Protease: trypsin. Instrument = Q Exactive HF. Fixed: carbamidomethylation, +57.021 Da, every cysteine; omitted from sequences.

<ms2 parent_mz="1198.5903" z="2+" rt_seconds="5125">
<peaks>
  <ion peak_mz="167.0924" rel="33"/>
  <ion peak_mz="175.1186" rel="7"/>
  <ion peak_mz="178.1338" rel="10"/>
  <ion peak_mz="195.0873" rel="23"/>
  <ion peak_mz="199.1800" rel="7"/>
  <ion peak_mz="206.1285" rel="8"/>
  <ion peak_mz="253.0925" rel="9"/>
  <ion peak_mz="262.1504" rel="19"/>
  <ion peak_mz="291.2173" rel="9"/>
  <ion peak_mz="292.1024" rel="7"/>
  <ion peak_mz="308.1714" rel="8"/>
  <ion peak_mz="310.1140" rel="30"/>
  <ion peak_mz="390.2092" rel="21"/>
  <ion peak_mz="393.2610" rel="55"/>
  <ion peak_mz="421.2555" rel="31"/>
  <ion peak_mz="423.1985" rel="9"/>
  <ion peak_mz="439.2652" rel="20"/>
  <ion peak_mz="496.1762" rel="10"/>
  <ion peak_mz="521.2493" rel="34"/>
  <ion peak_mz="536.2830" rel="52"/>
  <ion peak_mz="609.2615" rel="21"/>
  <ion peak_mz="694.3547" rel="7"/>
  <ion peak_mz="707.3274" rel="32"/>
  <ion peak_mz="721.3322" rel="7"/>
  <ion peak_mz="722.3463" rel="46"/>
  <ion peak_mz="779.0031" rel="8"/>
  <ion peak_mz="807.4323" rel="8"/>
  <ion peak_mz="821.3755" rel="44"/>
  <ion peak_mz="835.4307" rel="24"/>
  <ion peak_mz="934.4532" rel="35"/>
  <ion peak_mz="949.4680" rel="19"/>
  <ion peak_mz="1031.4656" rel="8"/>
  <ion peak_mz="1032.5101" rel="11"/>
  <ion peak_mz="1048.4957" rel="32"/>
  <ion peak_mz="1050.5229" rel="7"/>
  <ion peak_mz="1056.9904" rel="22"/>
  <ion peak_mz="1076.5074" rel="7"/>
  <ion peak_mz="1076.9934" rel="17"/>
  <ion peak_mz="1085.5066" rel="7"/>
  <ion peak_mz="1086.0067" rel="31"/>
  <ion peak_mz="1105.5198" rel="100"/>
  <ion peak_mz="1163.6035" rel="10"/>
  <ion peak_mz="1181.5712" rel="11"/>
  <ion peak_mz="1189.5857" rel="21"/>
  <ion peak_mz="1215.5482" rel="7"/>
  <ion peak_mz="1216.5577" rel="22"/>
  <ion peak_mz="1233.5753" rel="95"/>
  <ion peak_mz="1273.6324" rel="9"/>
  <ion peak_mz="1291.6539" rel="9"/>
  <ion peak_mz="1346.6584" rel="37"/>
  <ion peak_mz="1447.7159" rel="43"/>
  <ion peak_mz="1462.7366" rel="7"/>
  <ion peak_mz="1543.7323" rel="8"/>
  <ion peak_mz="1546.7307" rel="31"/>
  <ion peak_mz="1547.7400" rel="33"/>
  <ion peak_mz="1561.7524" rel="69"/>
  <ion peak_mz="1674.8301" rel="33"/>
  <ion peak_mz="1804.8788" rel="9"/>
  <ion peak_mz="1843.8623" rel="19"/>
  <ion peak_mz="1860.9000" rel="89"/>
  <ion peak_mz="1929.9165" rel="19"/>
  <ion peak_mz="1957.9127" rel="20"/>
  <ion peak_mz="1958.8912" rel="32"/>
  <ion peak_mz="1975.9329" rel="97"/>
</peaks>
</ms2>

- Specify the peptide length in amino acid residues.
  Its length is 21 residues.

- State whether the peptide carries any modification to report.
  Reportable modification: yes; deamidation on N5.

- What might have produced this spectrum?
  {"LLGHN[+0.9840]GEINTIQGNLNWMQSR": "99%"}

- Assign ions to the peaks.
  internal GH-28	167.0924
y1	175.1186
internal GH	195.0873
a2	199.1800
internal HN[+0.9840]	253.0925
y2	262.1504
internal LGH	308.1714
internal GHN[+0.9840]	310.1140
y3	390.2092
a4	393.2610
b4	421.2555
internal LGHN[+0.9840]	423.1985
y4	521.2493
b5	536.2830
a7	694.3547
y5	707.3274
b7	722.3463
a8	807.4323
y6	821.3755
b8	835.4307
y7	934.4532
b9	949.4680
y8-17	1031.4656
b10-18	1032.5101
y8	1048.4957
b10	1050.5229
y18^2	1056.9904
y19-18^2	1076.5074
y19-17^2	1076.9934
y19^2	1085.5066
y9	1105.5198
b11	1163.6035
precursor-18^2	1189.5857
y10-17	1216.5577
y10	1233.5753
b12	1291.6539
y11	1346.6584
y12	1447.7159
b14	1462.7366
y13-18	1543.7323
y13	1561.7524
y14	1674.8301
y16-17	1843.8623
y16	1860.9000
y17-18	1957.9127
y17-17	1958.8912
y17	1975.9329